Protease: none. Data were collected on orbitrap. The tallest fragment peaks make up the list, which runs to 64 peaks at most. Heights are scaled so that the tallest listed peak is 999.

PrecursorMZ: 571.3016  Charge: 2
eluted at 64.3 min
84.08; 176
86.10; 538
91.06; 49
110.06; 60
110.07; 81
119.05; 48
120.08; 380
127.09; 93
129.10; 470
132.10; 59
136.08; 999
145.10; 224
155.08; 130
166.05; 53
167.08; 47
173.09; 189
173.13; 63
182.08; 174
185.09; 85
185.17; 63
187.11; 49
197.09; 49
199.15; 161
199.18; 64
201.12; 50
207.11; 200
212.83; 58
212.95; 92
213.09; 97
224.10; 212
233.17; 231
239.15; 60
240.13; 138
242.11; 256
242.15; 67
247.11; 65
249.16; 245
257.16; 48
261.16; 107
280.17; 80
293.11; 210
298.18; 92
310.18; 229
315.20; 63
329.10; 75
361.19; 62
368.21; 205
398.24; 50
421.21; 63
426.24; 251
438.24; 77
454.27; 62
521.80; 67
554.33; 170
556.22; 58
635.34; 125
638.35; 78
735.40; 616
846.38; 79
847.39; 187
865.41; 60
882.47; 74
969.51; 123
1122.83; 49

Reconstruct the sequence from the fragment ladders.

Since the precursor at m/z 571.3016 has charge 2+, its neutral mass is 1140.589 Da.

The y series is read from the C-terminus and starts from water plus a proton (19.018):
y1 182.08: +163.06 = Y
y2 310.18: +128.10 = K
y3 438.24: +128.06 = Q
y5 638.35: +200.11 = possibly L/I + S, or T + V
y6 735.40: +97.05 = P
y7 882.47: +147.07 = F
y8 969.51: +87.04 = S
What remains between the final y ion and the whole peptide (MH+)? 172.09 = possibly A + T

These steps get as far as {172.09}SFP{200.11}QKY, leaving the gaps open.

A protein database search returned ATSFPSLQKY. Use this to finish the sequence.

- AT: calculated 172.085, observed 172.09
- SL: calculated 200.116, observed 200.11
The whole peptide comes to 1140.582 Da, against 1140.589 measured.

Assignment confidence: 99%
Assigned peaks: y1 182.08; y2 310.18; y3 438.24; y5 638.35; y6 735.40; y6(2+) 368.21; y7 882.47; y8 969.51; b2 173.09; y3-17 421.21; b2-18 155.08; b3-18 242.11; a2 145.10; int(PS-18) 167.08; int(SL-28) 173.13; int(PS) 185.09; int(SL) 201.12; int(LQ) 242.15; int(QK) 257.16; int(PSL-18) 280.17; int(PSL) 298.18; int(PSLQ) 426.24; int(PSLQK) 554.33; imm K-17 84.08; imm L/I 86.10; imm F 120.08; imm Y 136.08